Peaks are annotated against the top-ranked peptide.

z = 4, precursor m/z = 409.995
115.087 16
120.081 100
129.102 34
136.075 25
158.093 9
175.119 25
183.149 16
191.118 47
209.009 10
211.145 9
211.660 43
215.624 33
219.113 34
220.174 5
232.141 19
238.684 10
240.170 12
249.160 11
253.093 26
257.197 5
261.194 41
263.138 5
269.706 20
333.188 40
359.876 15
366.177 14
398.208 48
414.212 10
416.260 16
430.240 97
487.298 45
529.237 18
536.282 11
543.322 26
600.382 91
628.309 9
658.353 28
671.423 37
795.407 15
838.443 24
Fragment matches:
129.102  b2^2
136.075  imm(Y)
158.093  y1-NH3
175.119  y1
215.624  y4^2
232.141  y2
240.170  b2-NH3
257.197  b2
333.188  y3
366.177  int. IHD
398.208  y7^2
414.212  int. YIH
430.240  y4
529.237  int. YIHD
536.282  y9^2
543.322  y5
658.353  y6
795.407  y7
Ranked matches:
- KKPIVYIHDLPTGR 99%
Formula: C76H125N21O19; Theoretical neutral mass: 1635.9461 Da; Intensity explained: 43%; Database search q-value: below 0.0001; Measured neutral mass: 1635.951 Da

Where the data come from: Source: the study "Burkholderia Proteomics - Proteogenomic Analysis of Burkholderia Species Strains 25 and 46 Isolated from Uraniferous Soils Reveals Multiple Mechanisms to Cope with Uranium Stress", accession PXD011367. The biological material was derived from Burkholderia sp. H5.7(2011). Conditions of this sample: strain: SRS-46; genome: SAMN08567954; material: cells; treatment: uranyl nitrate; dose: 1000 µM uranium; time: 1 day; medium: 4 M medium with 0.04% yeast extract. The digesting enzyme was trypsin. Note that the instrument was Q Exactive.